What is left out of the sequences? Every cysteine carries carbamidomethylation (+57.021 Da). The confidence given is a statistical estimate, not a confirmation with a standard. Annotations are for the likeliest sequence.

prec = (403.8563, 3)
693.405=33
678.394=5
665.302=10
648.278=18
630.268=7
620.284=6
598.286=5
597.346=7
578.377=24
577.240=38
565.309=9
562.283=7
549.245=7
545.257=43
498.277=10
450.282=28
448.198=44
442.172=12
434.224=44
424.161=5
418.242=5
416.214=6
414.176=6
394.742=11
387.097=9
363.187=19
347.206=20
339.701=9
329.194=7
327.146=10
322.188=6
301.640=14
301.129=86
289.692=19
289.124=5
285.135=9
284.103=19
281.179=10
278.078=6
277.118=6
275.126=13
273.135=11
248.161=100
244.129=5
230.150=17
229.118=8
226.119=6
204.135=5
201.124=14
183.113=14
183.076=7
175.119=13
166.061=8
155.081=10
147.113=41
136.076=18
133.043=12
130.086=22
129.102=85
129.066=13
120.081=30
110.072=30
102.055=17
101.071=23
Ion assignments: 147.113 = y1, 248.161 = y2, 363.187 = y3, 434.224 = y4, 562.283 = y5, 301.129 = b2, 448.198 = b3, 577.240 = b4, 289.124 = b4++, 648.278 = b5, 129.102 = y1-H2O, 130.086 = y1-NH3, 230.150 = y2-H2O, 416.214 = y4-H2O, 545.257 = y5-NH3, 630.268 = b5-H2O, 273.135 = a2, 549.245 = a4, 620.284 = a5, 277.118 = internal FE, 285.135 = internal HF, 414.176 = internal HFE, 101.071 = imm(Q), 102.055 = imm(E), 110.072 = imm(H), 120.081 = imm(F), 136.076 = imm(Y)
Rank 1: YHFEAQADTK - 99%
Modifications: none; Chemical formula: C54H76N14O18; Precursor mass error: +0.7 ppm; Backbone bonds with an ion: 8 of 9; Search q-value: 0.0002; Observed mass: 1208.547 Da

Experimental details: The proteins underwent trypsin digestion. Spectra from Q Exactive HF-X.